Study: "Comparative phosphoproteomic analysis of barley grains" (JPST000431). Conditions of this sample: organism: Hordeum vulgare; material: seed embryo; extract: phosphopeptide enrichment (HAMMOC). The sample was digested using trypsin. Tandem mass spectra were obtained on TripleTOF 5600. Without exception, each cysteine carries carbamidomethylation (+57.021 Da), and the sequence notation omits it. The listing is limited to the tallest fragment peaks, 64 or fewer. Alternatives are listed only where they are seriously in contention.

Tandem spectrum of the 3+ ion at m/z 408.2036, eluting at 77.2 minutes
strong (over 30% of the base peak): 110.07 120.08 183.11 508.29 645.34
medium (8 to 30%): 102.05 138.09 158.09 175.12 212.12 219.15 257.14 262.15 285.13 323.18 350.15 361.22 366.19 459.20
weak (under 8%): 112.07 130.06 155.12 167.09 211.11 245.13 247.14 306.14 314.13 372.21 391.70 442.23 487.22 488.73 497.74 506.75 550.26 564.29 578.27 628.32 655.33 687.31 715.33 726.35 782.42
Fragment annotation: y1 +R = 175.12, y2 +S = 262.15, y3 +V = 361.22, y4 +F = 508.29, y5 +H = 645.34, y5++ = 323.18, y6 +H = 782.42, y6++ = 391.70, y7++ +T = 442.23, y8++ +E = 506.75, b2 +[Gln->pyro-Glu]-QV = 211.11, b5 +ETH = 578.27, y2-NH3 = 245.13, y5-NH3 = 628.32, a2 = 183.11, a5 = 550.26, internal-HF-CO = 257.14, internal-HF = 285.13, imm(E) = 102.05, imm(H) = 110.07, imm(F) = 120.08
Matches:
1. [Gln->pyro-Glu]-QVETHHFVSR: 99%
Modified residues: cyclisation to pyroglutamate on the N-terminus
Chemical formula: C54H79N17O16
Calculated mass: 1221.5891 Da
Explained intensity: 73%
Bond coverage: 8 of 9
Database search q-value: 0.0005
Order not shown by the fragments: Q1-V2